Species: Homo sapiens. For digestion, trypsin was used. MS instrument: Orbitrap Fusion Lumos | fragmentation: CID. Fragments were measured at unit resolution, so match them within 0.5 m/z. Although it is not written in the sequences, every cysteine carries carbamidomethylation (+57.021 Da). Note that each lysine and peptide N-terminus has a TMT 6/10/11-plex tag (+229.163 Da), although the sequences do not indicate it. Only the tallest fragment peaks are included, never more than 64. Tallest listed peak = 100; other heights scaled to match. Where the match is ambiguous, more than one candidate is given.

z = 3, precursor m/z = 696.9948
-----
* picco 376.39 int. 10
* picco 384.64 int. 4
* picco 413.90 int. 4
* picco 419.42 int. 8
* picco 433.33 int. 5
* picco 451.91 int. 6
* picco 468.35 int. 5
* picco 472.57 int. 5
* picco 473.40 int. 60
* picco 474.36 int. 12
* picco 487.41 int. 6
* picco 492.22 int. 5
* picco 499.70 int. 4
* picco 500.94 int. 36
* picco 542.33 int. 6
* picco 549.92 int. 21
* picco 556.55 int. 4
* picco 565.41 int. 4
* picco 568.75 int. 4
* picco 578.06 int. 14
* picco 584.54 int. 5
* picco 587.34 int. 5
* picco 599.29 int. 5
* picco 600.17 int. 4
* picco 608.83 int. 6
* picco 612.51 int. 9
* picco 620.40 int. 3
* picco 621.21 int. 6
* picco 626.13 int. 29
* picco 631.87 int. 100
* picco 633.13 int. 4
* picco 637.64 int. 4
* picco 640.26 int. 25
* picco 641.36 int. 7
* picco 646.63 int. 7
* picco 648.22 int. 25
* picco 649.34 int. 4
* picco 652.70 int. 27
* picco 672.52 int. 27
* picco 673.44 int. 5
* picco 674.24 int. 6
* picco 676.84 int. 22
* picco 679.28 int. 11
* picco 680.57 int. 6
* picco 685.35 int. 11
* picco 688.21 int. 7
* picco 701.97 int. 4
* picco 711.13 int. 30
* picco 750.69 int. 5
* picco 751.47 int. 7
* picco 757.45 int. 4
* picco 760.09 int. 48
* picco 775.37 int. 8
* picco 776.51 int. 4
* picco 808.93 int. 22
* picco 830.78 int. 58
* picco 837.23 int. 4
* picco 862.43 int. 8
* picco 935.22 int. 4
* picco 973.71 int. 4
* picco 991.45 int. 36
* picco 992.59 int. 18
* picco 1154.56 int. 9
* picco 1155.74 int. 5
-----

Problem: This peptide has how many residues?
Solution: It contains 13 residues.

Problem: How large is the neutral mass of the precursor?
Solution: Applying (m/z − 1.00728) × 3 yields 2087.963 Da.

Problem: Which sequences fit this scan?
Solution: LMLSTSEYS[Phospho]QS[Phospho]PK
Assignment confidence: near certain, 99%

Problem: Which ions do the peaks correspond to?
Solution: y2 473.40, b11-H3PO4++ 760.09, y6-H3PO4++ 500.94, b7 991.45, y3 640.26, b10-H3PO4++ 676.84, y6++ 549.92, b7 isotope 992.59, b8++ 578.06, y2 isotope 474.36, b8 1154.56, b9-H3PO4++ 612.51, b5 775.37, b6 862.43, y3 isotope 641.36, y8-H3PO4++ 608.83, y3-H3PO4 542.33, b8 isotope 1155.74, b3 587.34, y4++ 384.64, y7-H3PO4++ 565.41, b5 isotope 776.51, b5-H2O 757.45

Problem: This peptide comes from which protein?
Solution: TP53-binding protein 1 (TP53BP1, Q12888), residues 515 to 527.

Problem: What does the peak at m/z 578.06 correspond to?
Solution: What appears at m/z 578.06 is b8++, namely the first 8 residues (LMLSTSEY), charge 2+.

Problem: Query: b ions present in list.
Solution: b3, b5, b6, b7 and b8.